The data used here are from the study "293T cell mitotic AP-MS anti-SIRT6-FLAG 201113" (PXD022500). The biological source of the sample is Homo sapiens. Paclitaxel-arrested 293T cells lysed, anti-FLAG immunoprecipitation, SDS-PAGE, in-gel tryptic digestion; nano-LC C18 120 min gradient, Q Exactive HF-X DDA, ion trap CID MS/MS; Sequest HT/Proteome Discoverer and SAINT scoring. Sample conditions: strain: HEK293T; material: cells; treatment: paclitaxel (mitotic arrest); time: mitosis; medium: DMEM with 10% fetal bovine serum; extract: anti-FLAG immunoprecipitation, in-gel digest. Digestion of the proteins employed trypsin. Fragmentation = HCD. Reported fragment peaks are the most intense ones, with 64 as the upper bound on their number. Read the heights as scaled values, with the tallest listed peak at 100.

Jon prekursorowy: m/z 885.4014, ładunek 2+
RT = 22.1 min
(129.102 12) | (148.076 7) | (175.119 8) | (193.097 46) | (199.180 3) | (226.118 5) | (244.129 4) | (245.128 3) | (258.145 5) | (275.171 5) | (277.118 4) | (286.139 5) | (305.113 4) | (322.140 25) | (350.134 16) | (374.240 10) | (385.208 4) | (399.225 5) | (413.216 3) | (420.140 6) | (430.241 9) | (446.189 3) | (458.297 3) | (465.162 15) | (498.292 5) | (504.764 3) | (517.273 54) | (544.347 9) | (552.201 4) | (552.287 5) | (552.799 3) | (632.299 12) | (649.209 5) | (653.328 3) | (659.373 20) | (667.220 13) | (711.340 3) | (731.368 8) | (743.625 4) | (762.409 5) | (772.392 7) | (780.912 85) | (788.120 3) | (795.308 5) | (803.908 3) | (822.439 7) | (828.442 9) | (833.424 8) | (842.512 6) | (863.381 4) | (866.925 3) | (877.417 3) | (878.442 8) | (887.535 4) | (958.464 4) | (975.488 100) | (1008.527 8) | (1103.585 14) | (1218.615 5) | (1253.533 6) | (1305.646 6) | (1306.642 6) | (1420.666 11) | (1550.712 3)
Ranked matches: {"(+57.02)-YEDSDKPFVDSPASR": "70%", "YE(+57.02)DSDKPFVDSPASR": "5%"}
Measured neutral mass: 1768.788 Da
Peak assignments (first sequence):
- y1, 175.119
- a1, 193.097
- int. DK, 244.129
- y2-NH3, 245.128
- a2, 322.140
- b2, 350.134
- y4-NH3, 413.216
- y4, 430.241
- int. DSDK, 446.189
- b3, 465.162
- y5, 517.273
- b4, 552.201
- y6, 632.299
- b5-H2O, 649.209
- y12 2+, 653.328
- b5, 667.220
- y7, 731.368
- b6, 795.308
- y8, 878.442
- y9-NH3, 958.464
- y9, 975.488
- y10, 1103.585
- y11, 1218.615
- b10, 1253.533
- y12, 1305.646
- y12 isotope, 1306.642
- y13, 1420.666